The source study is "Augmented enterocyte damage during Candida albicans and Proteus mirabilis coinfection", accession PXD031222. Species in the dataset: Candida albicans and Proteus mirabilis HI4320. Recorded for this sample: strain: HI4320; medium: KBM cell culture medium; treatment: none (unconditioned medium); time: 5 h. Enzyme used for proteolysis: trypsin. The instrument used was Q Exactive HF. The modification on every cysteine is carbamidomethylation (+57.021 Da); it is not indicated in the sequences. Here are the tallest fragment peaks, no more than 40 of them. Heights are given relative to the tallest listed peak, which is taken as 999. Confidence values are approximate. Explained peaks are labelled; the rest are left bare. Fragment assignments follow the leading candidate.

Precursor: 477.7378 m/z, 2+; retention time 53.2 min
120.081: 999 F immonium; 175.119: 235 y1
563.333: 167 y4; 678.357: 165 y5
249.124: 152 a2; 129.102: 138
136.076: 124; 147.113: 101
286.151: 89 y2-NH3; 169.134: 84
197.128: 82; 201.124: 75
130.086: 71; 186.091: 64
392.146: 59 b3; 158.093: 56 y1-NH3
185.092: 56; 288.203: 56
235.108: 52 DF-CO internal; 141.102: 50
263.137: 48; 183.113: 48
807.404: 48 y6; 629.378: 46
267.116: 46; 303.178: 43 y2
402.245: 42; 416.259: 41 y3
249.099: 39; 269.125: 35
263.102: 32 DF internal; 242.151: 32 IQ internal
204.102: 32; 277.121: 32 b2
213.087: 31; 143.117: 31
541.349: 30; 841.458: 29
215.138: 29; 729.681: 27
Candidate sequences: {"FEDFIQR": "very high, 99%"}
PTMs: none
Matched intensity: 61%
Cleavages seen: 6 of 6
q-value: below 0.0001
From protein: Plasmid ATP-dependent helicase (PMI2480, B4EWU7)
Taxon: Proteus mirabilis
Observed mass: 953.461 Da
Order not shown by the fragments: none